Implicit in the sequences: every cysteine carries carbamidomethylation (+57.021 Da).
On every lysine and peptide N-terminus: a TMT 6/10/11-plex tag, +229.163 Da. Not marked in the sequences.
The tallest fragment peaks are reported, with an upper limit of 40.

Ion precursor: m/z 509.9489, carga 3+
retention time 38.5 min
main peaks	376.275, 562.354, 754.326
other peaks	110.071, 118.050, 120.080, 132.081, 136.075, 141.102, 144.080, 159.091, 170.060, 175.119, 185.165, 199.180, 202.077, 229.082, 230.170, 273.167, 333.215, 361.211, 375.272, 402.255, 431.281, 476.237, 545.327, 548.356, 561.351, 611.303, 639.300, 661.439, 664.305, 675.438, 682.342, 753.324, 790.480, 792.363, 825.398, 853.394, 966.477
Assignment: MDYDVIWK - very high, 99%
Elemental formula: C66[13C]8H112N12[15N]2O18S
Calculated monoisotopic mass: 1526.8209 Da
Explained intensity: 85%
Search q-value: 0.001
Residues whose order the peaks leave open: none
Fragment matches: 376.275: y1 | 562.354: y2 | 675.438: y3 | 361.211: b1 | 476.237: b2 | 639.300: b3 | 754.326: b4 | 853.394: b5 | 966.477: b6 | 545.327: y2-NH3 | 273.167: y2-NH3(2+) | 333.215: a1 | 611.303: a3 | 825.398: a5 | 136.075: Imm-Y | 159.091: Imm-W | 230.170: tag ion

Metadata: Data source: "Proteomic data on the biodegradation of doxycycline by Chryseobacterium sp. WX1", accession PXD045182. The sample was prepared from Chryseobacterium sp. P567. Sample details: strain: WX1; material: cells; time: 24 h; medium: doxycycline degradation medium. For digestion, trypsin was used. Fragmentation was carried out by HCD, with Orbitrap Exploris 480 as the instrument.